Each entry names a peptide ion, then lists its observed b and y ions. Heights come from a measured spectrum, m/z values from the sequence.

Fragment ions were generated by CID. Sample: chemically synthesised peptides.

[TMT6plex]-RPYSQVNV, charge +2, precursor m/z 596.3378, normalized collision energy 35
232.129 2 y2
367.213 1 b4++
386.271 5 b1
431.243 13 b5++
480.777 12 b6++
483.324 2 b2
537.798 100 b7++
646.387 2 b3
733.419 1 b4
806.404 4 y7
861.478 5 b5
960.546 8 b6

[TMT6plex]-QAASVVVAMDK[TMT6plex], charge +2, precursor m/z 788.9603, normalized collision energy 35
358.229 28 b1
376.276 100 y1
396.728 1 y5++
429.266 28 b2
446.262 3 y6++
491.303 15 y2
500.303 31 b3
574.831 2 y9++
587.335 31 b4
610.350 2 y10++
622.343 28 y3
686.403 75 b5
693.380 51 y4
792.449 5 y5
884.540 44 b7
891.517 45 y6
955.577 28 b8
990.586 17 y7
1077.618 30 y8
1086.618 8 b9
1148.655 20 y9
1201.645 65 b10
1219.692 33 y10

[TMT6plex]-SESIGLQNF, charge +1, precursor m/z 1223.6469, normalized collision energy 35
446.245 20 b2
533.277 41 b3
646.361 51 b4
691.377 2 y6
703.382 73 b5
778.409 2 y7
816.466 79 b6
907.452 2 y8
944.525 100 b7
1058.568 90 b8

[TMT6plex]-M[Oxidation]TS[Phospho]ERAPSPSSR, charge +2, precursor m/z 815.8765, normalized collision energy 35
262.151 2 y2
315.664 1 y6++
377.206 3 b1
429.233 4 y8++
446.236 11 y4
478.253 2 b2
493.754 2 y9++
501.220 2 b6++
533.268 2 y5
549.746 3 b7++
577.253 3 y10++
627.777 11 y11++
630.321 14 y6
641.789 4 b9++
645.252 100 b3
685.305 2 b10++
701.358 23 y7
728.821 8 b11++
774.294 20 b4
857.459 11 y8
930.395 5 b5
986.501 11 y9
1001.432 9 b6
1153.500 3 y10
1185.517 1 b8
1254.547 2 y11

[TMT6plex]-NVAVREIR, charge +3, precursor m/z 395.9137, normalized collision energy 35
175.119 14 y1
287.177 3 y4++
288.203 50 y2
336.711 3 y5++
344.213 7 b1
372.230 4 y6++
385.248 23 b5++
417.246 7 y3
421.764 5 y7++
443.282 21 b2
449.769 100 b6++
506.311 22 b7++
514.319 33 b3
613.387 5 b4
743.452 6 y6

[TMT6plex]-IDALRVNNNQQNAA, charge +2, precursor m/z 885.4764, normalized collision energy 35
343.254 5 b1
458.281 33 b2
529.318 6 b3
531.252 1 y5
563.333 5 b8++
620.354 8 b9++
621.321 3 y11++
642.402 7 b4
645.295 1 y6
684.383 16 b10++
714.353 2 y13++
748.413 39 b11++
759.338 2 y7
798.503 12 b5
805.434 100 b12++
840.953 99 b13++
897.572 4 b6
972.449 2 y9
1011.615 8 b7
1125.658 6 b8
1128.550 5 y10
1239.701 5 b9
1241.635 5 y11
1312.672 24 y12
1367.759 6 b10
1427.699 7 y13
1495.818 3 b11

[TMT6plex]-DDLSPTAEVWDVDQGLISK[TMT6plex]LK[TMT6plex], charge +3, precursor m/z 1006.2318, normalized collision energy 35
345.197 16 b1
376.276 35 y1
423.812 5 y3++
460.224 65 b2
467.328 17 y4++
489.360 26 y2
523.871 14 y5++
573.308 31 b3
580.413 9 y6++
608.923 12 y7++
660.340 82 b4
730.466 26 y9++
757.393 4 b5
780.000 99 y10++
846.618 30 y3
858.441 19 b6
929.478 83 b7
930.553 69 y12++
933.650 100 y4
980.088 39 y13++
1044.609 15 y14++
1046.734 52 y5
1058.520 76 b8
1080.127 8 y15++
1130.651 7 y16++
1157.589 74 b9
1159.818 20 y6
1179.178 93 y17++
1216.839 43 y7
1222.694 40 y18++
1264.668 32 b19++
1279.236 66 y19++
1321.210 49 b20++
1336.749 21 y20++
1343.668 18 b10
1344.898 41 y8
1458.695 52 b11
1459.925 57 y9
1557.763 14 b12
1558.993 19 y10
1672.790 46 b13
1674.020 41 y11
1800.849 5 b14
1857.870 2 b15
1860.099 8 y12
1959.168 1 y13
1970.954 2 b16

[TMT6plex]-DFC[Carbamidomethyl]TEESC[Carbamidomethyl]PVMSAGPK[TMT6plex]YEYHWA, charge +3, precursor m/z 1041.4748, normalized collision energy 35
345.197 15 b1
413.193 8 y3
492.266 7 b2
576.257 8 y4
613.314 2 y7++
652.296 15 b3
661.840 7 y8++
690.351 20 y9++
705.299 5 y5
725.869 13 y10++
753.344 18 b4
769.385 15 y11++
834.906 15 y12++
868.362 15 y6
882.386 39 b5
884.440 8 y13++
932.966 30 y14++
1011.429 85 b6
1012.982 30 y15++
1056.498 7 y16++
1098.461 26 b7
1121.019 10 y17++
1128.031 16 b16++
1185.540 5 y18++
1209.563 23 b17++
1225.620 5 y7
1236.064 8 y19++
1258.492 72 b8
1274.084 97 b18++
1316.079 3 y20++
1322.673 21 y8
1355.545 100 b9
1379.695 36 y9
1389.614 18 y21++
1424.145 21 b20++
1450.732 16 y10
1454.613 21 b10
1537.764 20 y11
1585.653 11 b11
1668.804 8 y12
1672.685 5 b12
1743.723 7 b13
1800.744 7 b14
1864.925 3 y14

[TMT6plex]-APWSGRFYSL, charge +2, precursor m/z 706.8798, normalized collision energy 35
219.134 1 y2
301.207 44 b1
343.187 1 y5++
398.260 1 b2
442.751 13 b6++
508.253 7 y8++
516.285 4 b7++
556.780 7 y9++
584.339 16 b3
597.817 8 b8++
641.333 24 b9++
671.371 7 b4
685.367 4 y5
728.393 3 b5
742.388 4 y6
829.420 9 y7
1015.500 12 y8
1112.552 100 y9

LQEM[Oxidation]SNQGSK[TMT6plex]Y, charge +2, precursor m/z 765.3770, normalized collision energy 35
242.150 8 b2
371.193 7 b3
506.767 2 y7++
518.228 8 b4
539.339 32 y2
580.284 3 y8++
605.260 6 b5
626.371 31 y3
644.806 36 y9++
674.840 76 b10++
683.393 100 y4
708.835 6 y10++
719.303 12 b6
811.451 27 y5
847.361 20 b7
904.383 4 b8
925.494 23 y6
991.415 5 b9
1012.526 40 y7
1159.562 21 y8
1288.604 21 y9

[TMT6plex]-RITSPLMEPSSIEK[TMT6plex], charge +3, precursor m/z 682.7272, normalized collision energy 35
344.221 2 b4++
376.276 19 y1
386.271 2 b1
392.748 2 b5++
445.263 25 y6++
449.290 9 b6++
499.355 3 b2
505.318 46 y2
509.785 2 y7++
514.810 27 b7++
575.305 2 y8++
579.331 100 b8++
600.403 4 b3
618.402 19 y3
627.858 16 b9++
631.847 5 y9++
671.374 16 b10++
687.435 3 b4
705.434 29 y4
714.890 18 b11++
723.889 1 y11++
771.432 16 b12++
774.413 4 y12++
784.488 2 b5
792.466 15 y5
830.955 2 y13++
835.953 11 b13++
889.519 56 y6
897.572 11 b6
1018.562 6 y7
1028.612 10 b7
1149.602 2 y8
1157.655 26 b8